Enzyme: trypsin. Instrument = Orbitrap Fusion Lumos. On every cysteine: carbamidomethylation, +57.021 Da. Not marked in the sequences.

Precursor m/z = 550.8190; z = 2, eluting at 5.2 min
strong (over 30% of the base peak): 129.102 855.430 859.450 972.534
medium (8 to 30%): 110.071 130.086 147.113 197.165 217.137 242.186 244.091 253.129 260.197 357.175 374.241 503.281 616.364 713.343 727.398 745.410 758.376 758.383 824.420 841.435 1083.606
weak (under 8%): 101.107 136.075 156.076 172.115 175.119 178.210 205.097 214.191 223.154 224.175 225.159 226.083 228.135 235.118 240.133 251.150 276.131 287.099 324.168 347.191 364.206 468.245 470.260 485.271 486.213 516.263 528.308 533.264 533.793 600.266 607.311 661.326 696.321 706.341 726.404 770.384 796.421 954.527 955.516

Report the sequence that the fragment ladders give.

The precursor has m/z 550.8190 and charge 2+, which gives a neutral mass of 1099.623 Da.

y series, reading in from the C-terminus, initial value water plus a proton (19.018):
y1 147.113: +128.095 = K
y2 260.197: +113.084 = L/I
y3 374.241: +114.044 = N
y4 503.281: +129.040 = E
y5 616.364: +113.083 = L/I
y6 745.410: +129.046 = E
y7 859.450: +114.040 = N
y8 972.534: +113.084 = L/I
Remaining mass between the last y ion and MH+: 128.10 = K

b ions in order from the N-terminus, measured from a proton (1.007):
b2 242.186: +241.179 = a gap that could be K + L/I
b4 485.271: +243.085 = a gap that could be D + Q, or E + N, or G + W
b6 727.398: +242.127 = a gap that could be E + L/I, or K + N
b7 841.435: +114.037 = N
b8 954.527: +113.092 = L/I
The last b ion falls 128.09 short of MH+ minus water, which corresponds to K

The peptide matched here is KINEIENLK; its mass is calculated as 1099.624 Da. The masses do not tell L from I, so that choice is not read from the ladders.

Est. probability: 99%
Fragment annotation: 129.102 = y1-H2O | 859.450 = y7 | 972.534 = y8 | 841.435 = b7 | 147.113 = y1 | 727.398 = b6 | 357.175 = int. INE | 616.364 = y5 | 503.281 = y4 | 745.410 = y6 | 374.241 = y3 | 130.086 = y1-NH3 | 242.186 = b2 | 260.197 = y2 | 824.420 = b7-NH3 | 244.091 = int. NE | 485.271 = b4 | 954.527 = b8 | 224.175 = b2-H2O | 468.245 = b4-NH3 | 214.191 = a2 | 101.107 = a1 | 225.159 = b2-NH3 | 228.135 = int. IN | 470.260 = int. INEI | 364.206 = b6^2 | 955.516 = y8-NH3 | 226.083 = int. NE-H2O